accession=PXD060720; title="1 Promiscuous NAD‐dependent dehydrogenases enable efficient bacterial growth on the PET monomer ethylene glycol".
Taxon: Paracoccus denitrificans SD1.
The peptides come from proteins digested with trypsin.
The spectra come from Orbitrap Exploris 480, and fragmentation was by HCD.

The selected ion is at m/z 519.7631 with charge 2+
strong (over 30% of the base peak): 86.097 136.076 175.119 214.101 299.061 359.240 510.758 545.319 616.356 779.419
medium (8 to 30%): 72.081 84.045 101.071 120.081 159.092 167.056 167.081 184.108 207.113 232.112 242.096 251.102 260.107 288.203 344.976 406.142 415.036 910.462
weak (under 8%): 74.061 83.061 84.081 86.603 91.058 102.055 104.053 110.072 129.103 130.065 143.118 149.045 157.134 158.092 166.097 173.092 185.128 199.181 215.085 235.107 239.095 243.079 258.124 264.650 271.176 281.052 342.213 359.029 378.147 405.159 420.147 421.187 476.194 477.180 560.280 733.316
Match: QMYAWAIR
Certainty: 0.99
Explained intensity: 68%; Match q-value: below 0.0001
Fragment ions: 175.119 -> y1; 288.203 -> y2; 359.240 -> y3; 545.319 -> y4; 616.356 -> y5; 779.419 -> y6; 910.462 -> y7; 260.107 -> b2; 158.092 -> y1-NH3; 271.176 -> y2-NH3; 342.213 -> y3-NH3; 264.650 -> y4-NH3 2+; 242.096 -> b2-H2O; 243.079 -> b2-NH3; 405.159 -> b3-H2O; 406.142 -> b3-NH3; 476.194 -> b4-H2O; 477.180 -> b4-NH3; 733.316 -> b6-H2O; 101.071 -> a1; 232.112 -> a2; 510.758 -> precursor-H2O 2+; 157.134 -> internal AI-CO; 185.128 -> internal AI; 207.113 -> internal YA-CO; 235.107 -> internal YA; 258.124 -> internal AW; 421.187 -> internal YAW; 84.045 -> imm. Q-NH3; 86.097 -> imm. L/I; 104.053 -> imm. M; 136.076 -> imm. Y; 159.092 -> imm. W